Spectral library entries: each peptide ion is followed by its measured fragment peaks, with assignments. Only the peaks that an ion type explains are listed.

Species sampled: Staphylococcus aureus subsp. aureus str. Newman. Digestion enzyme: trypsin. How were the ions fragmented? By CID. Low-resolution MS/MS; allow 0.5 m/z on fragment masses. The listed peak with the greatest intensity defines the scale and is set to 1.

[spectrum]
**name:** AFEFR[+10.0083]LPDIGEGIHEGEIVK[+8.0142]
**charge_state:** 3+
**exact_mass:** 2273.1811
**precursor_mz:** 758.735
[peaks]
367.33 / 0.08 [y3],
553.48 / 0.15 [y5],
588.54 / 0.21 [y11^2],
644.82 / 0.64 [y12^2],
661.52 / 0.11 [b5],
672.10 / 0.22 [b12^2],
682.50 / 0.28 [y6],
683.44 / 0.11 [y6 13C],
774.55 / 0.13 [b6],
797.30 / 0.29 [b14^2],
819.56 / 0.56 [y7],
820.56 / 0.22 [y7 13C],
861.70 / 0.36 [b15^2],
954.82 / 0.88 [b17^2],
964.47 / 0.26 [y17^2],
986.63 / 0.56 [b8],
987.68 / 0.29 [b8 13C],
989.75 / 0.20 [y9],
990.70 / 0.10 [y9 13C],
1011.36 / 0.80 [b18^2],
1028.91 / 0.38 [y18^2],
1060.87 / 1.00 [b19^2],
1099.76 / 0.10 [b9],
1156.64 / 0.08 [b10],
1175.76 / 0.11 [y11],
1176.83 / 0.08 [y11 13C],
1285.81 / 0.17 [b11],
1286.88 / 0.08 [b11 13C],
1342.75 / 0.10 [b12],
1455.85 / 0.15 [b13],
1456.99 / 0.14 [b13 13C]
Estimated confidence: high